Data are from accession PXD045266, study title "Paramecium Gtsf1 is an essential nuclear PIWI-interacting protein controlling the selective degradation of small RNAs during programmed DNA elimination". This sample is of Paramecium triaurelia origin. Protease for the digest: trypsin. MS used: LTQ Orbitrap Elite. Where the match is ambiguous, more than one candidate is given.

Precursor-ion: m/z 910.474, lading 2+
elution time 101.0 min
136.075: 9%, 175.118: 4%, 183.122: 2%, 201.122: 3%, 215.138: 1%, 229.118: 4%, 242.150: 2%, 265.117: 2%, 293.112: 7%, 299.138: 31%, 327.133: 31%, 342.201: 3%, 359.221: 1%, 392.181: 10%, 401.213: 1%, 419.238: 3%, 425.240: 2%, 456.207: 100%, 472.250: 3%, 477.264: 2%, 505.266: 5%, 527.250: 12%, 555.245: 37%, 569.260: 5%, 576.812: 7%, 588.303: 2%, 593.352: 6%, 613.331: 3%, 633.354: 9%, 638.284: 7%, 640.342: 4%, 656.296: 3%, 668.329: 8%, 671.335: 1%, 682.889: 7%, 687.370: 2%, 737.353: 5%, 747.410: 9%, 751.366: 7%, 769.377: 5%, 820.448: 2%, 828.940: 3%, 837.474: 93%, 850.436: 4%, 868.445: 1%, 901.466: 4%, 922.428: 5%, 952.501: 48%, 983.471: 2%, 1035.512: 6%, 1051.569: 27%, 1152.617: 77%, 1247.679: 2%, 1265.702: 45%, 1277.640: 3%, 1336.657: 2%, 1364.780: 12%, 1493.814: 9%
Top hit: YYEVITVDPFHPAIR
ID confidence: 99%
Elemental formula: C87H126N20O23
Calculated mass: 1818.9305 Da
Intensity explained: 77%
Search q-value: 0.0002
Observed mass: 1818.933 Da
Peak assignments: y7 837.474, y10 1152.617, y8 952.501, y11 1265.702, b4 555.245, b2 327.133, a2 299.138, y9 1051.569, a4 527.250, y12 1364.780, internal-YEV 392.181, y13 1493.814, y11++ 633.354, imm. Y 136.075, y13++ 747.410, b5 668.329, y12++ 682.889, y10++ 576.812, internal-YE 293.112, b6-H2O 751.366, y5 593.352, b6 769.377, internal-YEVI 505.266, internal-EV 229.118, p-H2O++ 901.466, b7-H2O 850.436, y1 175.118, y7++ 419.238, y14++ 828.940, internal-TV 201.122, internal-EVI 342.201, b8 983.471, internal-YE-CO 265.117, y7-NH3 820.448, y11-H2O 1247.679, b7 868.445, internal-IT 215.138